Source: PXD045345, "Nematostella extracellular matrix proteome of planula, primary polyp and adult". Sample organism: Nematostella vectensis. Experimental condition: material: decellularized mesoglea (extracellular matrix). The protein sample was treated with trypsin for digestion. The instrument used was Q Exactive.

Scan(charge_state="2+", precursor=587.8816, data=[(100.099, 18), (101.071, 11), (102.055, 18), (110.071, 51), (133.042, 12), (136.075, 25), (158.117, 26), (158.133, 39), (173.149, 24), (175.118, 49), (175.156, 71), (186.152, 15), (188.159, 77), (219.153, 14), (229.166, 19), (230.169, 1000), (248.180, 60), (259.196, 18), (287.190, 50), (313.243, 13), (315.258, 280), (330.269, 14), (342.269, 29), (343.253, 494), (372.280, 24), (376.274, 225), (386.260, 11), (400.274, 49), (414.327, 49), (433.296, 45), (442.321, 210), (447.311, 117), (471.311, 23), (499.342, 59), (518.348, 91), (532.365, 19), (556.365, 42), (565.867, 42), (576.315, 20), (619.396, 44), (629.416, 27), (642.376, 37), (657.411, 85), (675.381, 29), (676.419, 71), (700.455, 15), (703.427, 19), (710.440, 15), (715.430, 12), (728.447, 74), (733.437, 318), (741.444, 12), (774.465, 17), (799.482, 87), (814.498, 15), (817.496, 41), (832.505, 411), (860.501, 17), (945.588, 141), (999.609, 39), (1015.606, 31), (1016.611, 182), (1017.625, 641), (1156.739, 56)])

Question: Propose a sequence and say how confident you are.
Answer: (tmt)-IVGGTAAK(tmt)
P(correct): 99%

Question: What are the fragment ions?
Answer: tag ion at 230.169 | a1 at 315.258 | b1 at 343.253 | y1 at 376.274 | a2 at 414.327 | b2 at 442.321 | y2 at 447.311 | b3 at 499.342 | y3 at 518.348 | b4 at 556.365 | y4 at 619.396 | a5 at 629.416 | b5 at 657.411 | y5 at 676.419 | a6 at 700.455 | b6-H2O at 710.440 | y6-H2O at 715.430 | b6 at 728.447 | y6 at 733.437 | b7 at 799.482 | y7-H2O at 814.498 | y7 at 832.505

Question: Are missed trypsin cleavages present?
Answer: No site was missed.

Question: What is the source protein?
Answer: Trypsin-containing gene product A (trypsin A, A0A1T4JH19), residues 337 to 344; it is shared, with other genes numbering 3.

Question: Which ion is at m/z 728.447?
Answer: The m/z 728.447 peak is b6, meaning the first 6 residues (IVGGTA), charge 1+.

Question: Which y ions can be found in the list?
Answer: y1, y2, y3, y4, y5, y6 and y7.